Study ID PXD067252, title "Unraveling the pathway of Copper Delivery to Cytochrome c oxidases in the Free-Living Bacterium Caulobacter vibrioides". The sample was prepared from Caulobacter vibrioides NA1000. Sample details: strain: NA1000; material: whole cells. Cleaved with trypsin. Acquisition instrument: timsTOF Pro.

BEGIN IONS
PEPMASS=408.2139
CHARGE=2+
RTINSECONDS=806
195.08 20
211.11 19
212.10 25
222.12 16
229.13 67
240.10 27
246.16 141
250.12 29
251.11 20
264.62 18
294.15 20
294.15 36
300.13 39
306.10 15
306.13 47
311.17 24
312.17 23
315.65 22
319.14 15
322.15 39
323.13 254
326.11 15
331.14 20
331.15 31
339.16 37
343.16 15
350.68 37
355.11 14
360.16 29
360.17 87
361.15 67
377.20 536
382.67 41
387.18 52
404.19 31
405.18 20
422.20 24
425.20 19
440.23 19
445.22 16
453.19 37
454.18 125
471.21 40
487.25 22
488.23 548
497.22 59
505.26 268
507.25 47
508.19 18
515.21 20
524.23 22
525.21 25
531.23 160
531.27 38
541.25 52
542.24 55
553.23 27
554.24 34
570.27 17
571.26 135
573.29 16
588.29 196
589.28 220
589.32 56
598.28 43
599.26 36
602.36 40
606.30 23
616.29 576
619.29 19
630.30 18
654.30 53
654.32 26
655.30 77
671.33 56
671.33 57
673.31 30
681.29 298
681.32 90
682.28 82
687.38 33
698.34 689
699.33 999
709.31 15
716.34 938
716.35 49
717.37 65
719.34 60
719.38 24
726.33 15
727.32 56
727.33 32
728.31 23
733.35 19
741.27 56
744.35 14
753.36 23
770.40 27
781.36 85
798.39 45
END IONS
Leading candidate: VQT[Dehydrated]QMAR
Chance of being right: 0.90
Monoisotopic mass: 814.4120 Da
Bonds covered: 5 of 6
Organism: Caulobacter vibrioides
Fragment ions: b2-NH3 at 211.11, internal QT[Dehydrated] at 212.10, y2-NH3 at 229.13, y2 at 246.16, b3-NH3 at 294.15, b3 at 311.17, y3-NH3 at 360.17, y3 at 377.20, b4-NH3 at 422.20, y4-H2O at 487.25, y4-NH3 at 488.23, y4 at 505.26, b5-NH3 at 553.23, b5 at 570.27, y5-NH3 at 571.26, y5 at 588.29, y6-H2O at 698.34, y6-NH3 at 699.33, y6 at 716.35